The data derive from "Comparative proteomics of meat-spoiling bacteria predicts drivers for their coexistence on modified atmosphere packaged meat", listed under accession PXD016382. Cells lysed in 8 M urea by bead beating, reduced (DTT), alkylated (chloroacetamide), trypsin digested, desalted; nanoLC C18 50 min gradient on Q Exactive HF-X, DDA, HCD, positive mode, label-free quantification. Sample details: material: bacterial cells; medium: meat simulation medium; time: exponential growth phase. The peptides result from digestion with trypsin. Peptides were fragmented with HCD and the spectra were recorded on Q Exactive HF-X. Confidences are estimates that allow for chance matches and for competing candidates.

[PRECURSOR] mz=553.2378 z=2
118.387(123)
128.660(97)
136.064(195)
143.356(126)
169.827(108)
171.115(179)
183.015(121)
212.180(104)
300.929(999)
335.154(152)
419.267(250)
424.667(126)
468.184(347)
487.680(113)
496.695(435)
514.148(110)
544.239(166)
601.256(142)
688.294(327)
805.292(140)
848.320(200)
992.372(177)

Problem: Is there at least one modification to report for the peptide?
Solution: Yes: carbamidomethylation on C4 and carbamidomethylation on C8.

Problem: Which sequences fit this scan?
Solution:
1) LGSC[Carbamidomethyl]SHEC[Carbamidomethyl]R: high, 99%

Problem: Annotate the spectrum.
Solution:
171.115 b2
335.154 y2
424.667 y6^2+
468.184 y7^2+
496.695 y8^2+
601.256 y4
688.294 y5
848.320 y6
992.372 y8

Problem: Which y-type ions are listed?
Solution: y2, y4, y5, y6, y7 and y8.

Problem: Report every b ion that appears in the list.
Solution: b2.

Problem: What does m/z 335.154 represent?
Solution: m/z 335.154, ion y2, the last 2 residues (CR), charge 1+.

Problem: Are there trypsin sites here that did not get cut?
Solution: None present.